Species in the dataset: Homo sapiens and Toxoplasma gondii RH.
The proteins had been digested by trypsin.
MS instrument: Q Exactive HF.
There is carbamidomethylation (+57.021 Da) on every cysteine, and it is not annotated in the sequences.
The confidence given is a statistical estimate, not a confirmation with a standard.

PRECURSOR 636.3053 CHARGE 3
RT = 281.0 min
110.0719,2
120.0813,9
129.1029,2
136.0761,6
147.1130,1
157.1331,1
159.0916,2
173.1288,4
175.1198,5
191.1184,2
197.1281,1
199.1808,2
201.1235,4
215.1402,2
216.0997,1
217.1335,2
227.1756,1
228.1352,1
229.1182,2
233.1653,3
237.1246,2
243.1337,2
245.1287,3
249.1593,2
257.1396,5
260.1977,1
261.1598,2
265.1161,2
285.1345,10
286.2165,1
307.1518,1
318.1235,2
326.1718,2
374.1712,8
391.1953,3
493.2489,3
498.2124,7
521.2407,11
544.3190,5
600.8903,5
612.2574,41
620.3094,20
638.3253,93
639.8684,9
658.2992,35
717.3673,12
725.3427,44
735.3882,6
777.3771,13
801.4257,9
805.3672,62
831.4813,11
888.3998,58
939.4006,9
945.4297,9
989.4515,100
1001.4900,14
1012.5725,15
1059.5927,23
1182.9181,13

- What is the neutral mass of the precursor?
  1905.894 Da [(m/z − 1.00728) × 3].

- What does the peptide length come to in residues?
  14 residues.

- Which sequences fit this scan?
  {"HFPFEFITYLNYCR": "almost certain"}

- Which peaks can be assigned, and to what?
  110.0719 = Imm-H, 120.0813 = Imm-F, 136.0761 = Imm-Y, 175.1198 = y1, 197.1281 = int(IT-H2O), 215.1402 = int(IT), 217.1335 = int(FP-CO), 228.1352 = int(LN), 233.1653 = int(FI-CO), 237.1246 = int(TY-CO), 245.1287 = int(FP), 257.1396 = a2, 261.1598 = int(FI), 265.1161 = int(TY), 285.1345 = b2, 318.1235 = y2-NH3, 374.1712 = int(PFE), 391.1953 = int(YLN), 498.2124 = y3, 521.2407 = int(FPFE), 612.2574 = y4, 658.2992 = b5, 725.3427 = y5, 777.3771 = a6, 805.3672 = b6, 888.3998 = y6, 989.4515 = y7, 1001.4900 = b8-H2O

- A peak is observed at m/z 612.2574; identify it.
  At m/z 612.2574 the ion is y4, which denotes the last 4 residues (NYCR), charge 1+.

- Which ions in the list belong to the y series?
  y1, y3, y4, y5, y6 and y7.

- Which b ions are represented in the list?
  b2, b5 and b6.

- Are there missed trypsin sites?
  Missed cleavages: none.